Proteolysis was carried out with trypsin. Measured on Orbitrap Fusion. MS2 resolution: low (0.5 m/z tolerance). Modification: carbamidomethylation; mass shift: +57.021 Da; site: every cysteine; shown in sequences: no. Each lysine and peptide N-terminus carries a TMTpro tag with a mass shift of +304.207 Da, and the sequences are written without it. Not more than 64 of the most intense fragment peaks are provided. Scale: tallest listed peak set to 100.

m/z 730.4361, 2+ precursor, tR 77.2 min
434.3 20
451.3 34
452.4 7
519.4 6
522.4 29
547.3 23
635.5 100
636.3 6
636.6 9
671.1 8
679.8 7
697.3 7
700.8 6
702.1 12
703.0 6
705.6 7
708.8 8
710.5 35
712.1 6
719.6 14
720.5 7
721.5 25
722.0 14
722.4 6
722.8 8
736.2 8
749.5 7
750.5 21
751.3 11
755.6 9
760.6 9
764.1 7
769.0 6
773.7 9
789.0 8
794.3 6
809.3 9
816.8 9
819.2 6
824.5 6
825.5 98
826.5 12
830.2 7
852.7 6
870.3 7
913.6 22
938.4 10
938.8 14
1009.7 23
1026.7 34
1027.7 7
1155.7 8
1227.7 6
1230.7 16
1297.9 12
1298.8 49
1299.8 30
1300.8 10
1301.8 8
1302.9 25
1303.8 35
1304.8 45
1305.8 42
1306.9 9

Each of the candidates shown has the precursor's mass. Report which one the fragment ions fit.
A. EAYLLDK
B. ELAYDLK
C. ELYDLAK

(C)
Ion matches (b and y): 5 for A, 7 for B and 12 for C.

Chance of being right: 99%
Identified fragments:
m/z 434.3: b1
m/z 451.3: y1
m/z 452.4: y1 isotope
m/z 519.4: a2
m/z 522.4: y2
m/z 547.3: b2
m/z 635.5: y3
m/z 710.5: b3
m/z 721.5: precursor-H2O^2+
m/z 750.5: y4
m/z 825.5: b4
m/z 826.5: b4 isotope
m/z 913.6: y5
m/z 938.4: b5
m/z 1009.7: b6 or y6-NH3
m/z 1026.7: y6
m/z 1027.7: y6 isotope